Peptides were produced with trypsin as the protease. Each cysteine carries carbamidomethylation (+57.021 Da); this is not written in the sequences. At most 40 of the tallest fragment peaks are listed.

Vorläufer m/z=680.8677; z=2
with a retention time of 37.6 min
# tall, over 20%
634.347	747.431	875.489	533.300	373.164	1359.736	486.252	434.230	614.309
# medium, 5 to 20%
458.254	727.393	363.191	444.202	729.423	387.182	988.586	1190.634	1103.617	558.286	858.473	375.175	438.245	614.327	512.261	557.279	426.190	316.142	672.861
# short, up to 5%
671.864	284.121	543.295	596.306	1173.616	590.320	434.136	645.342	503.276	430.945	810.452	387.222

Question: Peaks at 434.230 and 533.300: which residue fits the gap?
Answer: Observed difference: 99.070. Matching residue: valine (V). Residue mass: 99.068.

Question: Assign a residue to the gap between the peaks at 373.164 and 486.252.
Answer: The interval measures 113.088 and matches leucine or isoleucine (L/I), residue mass 113.084.

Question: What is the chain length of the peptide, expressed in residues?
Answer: Residues: 13.

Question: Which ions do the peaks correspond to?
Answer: 363.191 [y3]; 434.230 [y4]; 533.300 [y5]; 634.347 [y6]; 747.431 [y7]; 875.489 [y8]; 438.245 [y8++]; 1190.634 [y11]; 373.164 [b4]; 486.252 [b5]; 614.309 [b6]; 727.393 [b7]; 729.423 [y7-H2O]; 543.295 [y10-H2O++]; 1173.616 [y11-NH3]; 596.306 [b6-H2O]; 458.254 [a5]; 671.864 [precursor-H2O++]; 444.202 [internal SDLQ]

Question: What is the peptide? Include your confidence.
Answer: AVSDLQLTVASTR [0.99]